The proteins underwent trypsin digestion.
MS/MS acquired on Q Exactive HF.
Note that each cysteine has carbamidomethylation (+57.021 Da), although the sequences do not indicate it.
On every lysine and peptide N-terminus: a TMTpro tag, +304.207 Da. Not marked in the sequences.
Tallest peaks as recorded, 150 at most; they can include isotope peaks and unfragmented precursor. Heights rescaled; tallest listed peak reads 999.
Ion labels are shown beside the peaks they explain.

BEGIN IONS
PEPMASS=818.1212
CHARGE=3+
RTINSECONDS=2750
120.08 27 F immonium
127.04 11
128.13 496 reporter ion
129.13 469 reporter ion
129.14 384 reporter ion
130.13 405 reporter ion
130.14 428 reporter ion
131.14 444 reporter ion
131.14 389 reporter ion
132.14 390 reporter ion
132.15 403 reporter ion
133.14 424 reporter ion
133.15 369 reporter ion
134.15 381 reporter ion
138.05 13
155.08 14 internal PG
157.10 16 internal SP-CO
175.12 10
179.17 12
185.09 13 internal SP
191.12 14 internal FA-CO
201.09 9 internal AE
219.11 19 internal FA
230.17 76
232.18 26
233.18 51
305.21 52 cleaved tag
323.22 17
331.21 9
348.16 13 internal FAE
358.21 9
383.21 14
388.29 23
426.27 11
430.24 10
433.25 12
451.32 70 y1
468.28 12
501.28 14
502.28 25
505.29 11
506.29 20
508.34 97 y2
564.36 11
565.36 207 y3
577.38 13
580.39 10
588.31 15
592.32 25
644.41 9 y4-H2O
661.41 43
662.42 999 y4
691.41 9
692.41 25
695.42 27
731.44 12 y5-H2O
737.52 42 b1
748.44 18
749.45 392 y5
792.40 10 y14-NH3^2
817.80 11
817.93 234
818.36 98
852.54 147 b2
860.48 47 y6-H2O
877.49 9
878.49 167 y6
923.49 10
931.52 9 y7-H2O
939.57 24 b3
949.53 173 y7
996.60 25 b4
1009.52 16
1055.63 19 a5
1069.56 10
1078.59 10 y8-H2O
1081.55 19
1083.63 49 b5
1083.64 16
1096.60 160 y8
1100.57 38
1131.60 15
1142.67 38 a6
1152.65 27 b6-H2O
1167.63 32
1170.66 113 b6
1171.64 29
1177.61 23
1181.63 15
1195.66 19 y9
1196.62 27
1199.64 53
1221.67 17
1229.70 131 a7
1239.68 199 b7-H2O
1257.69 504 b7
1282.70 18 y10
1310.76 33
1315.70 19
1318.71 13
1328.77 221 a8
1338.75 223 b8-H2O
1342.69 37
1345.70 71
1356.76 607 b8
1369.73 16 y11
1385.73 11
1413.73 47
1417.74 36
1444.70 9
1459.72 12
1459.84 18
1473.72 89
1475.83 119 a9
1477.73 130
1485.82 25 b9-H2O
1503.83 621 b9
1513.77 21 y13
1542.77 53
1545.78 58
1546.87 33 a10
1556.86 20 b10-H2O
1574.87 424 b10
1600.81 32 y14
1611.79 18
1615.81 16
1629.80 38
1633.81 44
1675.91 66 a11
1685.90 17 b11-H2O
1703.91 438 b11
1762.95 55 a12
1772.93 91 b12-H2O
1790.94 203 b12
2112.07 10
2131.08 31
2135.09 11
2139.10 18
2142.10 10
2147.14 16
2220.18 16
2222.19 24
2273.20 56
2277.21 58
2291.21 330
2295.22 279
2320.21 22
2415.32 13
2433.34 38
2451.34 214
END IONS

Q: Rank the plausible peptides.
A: KDSGSSSVFAESPGGK
Reliability: confident

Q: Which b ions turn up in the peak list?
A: b1, b2, b3, b4, b5, b6, b7, b8, b9, b10, b11 and b12.

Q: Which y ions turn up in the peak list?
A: y1, y2, y3, y4, y5, y6, y7, y8, y9, y10, y11, y13 and y14.

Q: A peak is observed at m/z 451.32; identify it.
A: Assignment for m/z 451.32: y1, i.e. the last residue (K), charge 1+.